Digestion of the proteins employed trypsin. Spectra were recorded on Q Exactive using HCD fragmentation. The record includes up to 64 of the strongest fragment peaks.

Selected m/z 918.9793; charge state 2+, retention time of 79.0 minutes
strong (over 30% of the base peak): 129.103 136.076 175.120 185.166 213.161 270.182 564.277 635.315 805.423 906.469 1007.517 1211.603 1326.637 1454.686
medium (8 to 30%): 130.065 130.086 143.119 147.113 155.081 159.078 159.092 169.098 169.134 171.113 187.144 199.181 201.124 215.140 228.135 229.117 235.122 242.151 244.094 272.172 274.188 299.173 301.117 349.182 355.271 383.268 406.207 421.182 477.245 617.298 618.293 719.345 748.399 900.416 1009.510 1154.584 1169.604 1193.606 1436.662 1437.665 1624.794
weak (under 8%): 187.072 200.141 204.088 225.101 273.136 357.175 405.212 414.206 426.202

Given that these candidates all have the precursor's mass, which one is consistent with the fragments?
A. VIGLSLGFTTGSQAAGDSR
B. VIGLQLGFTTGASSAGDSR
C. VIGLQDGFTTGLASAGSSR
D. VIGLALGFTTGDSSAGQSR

Choice C (VIGLQDGFTTGLASAGSSR).

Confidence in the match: 99%
Annotation:
143.119 internal-IG-CO
159.078 internal-TG
171.113 internal-IG
175.120 y_1
185.166 a_2
213.161 b_2
242.151 internal-LQ
244.094 internal-QD
270.182 b_3
299.173 internal-GLQ
301.117 internal-QDG
349.182 y_3
355.271 a_4
383.268 b_4
406.207 y_4
477.245 y_5
564.277 y_6
617.298 y_7-H2O
618.293 y_7-NH3
635.315 y_7
719.345 y_15-NH3²⁺
748.399 y_8
805.423 y_9
906.469 y_10
1007.517 y_11
1154.584 y_12
1193.606 y_13-H2O
1211.603 y_13
1326.637 y_14
1437.665 y_15-NH3
1454.686 y_15
1624.794 y_17